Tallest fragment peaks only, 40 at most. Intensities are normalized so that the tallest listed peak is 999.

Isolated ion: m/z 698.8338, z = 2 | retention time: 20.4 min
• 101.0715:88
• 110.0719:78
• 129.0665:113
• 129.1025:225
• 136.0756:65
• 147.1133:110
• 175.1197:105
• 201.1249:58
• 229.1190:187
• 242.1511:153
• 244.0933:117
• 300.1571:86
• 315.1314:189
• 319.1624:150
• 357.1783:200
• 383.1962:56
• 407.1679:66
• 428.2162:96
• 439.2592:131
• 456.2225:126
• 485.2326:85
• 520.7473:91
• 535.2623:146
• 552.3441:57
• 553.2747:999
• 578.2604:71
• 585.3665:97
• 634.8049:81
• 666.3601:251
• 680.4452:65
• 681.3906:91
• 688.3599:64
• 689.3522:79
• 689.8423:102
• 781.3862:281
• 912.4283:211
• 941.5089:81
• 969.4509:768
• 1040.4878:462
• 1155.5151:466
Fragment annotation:
| m/z | ion |
|---|---|
| 101.0715 | a2 |
| 110.0719 | imm H |
| 129.0665 | b2 |
| 129.1025 | y1-H2O |
| 147.1133 | y1 |
| 201.1249 | internal LD-CO |
| 229.1190 | internal LD |
| 242.1511 | b3 |
| 244.0933 | internal DAG |
| 300.1571 | internal ALD |
| 319.1624 | y3 |
| 357.1783 | b4 |
| 407.1679 | internal PHGD |
| 428.2162 | b5 |
| 456.2225 | y4 |
| 485.2326 | b6 |
| 520.7473 | y10 2+ |
| 535.2623 | y5-H2O |
| 553.2747 | y5 |
| 578.2604 | y11 2+ |
| 634.8049 | y12 2+ |
| 666.3601 | y6 |
| 781.3862 | y7 |
| 912.4283 | y8 |
| 969.4509 | y9 |
| 1040.4878 | y10 |
| 1155.5151 | y11 |
Candidate: GALDAGMDIPHGDK - 99%
Molecular formula: C58H93N17O21S | Matched intensity: 83% | Cleavages seen: 11 of 13 | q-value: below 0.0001 | Protein: Large ribosomal subunit protein uL18 (rpl18, Q6LXD4) | Protein's organism: Methanococcus maripaludis

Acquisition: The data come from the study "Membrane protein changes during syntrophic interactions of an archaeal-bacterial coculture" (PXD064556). The study covers Nitratidesulfovibrio vulgaris str. Hildenborough and Methanococcus maripaludis S2. Conditions of this sample: material: whole cells; medium: CCMA medium, anaerobic, 37 °C; time: stationary phase. Peptides were produced with trypsin as the protease. Tandem mass spectra were obtained on Orbitrap Exploris 480 by means of HCD fragmentation.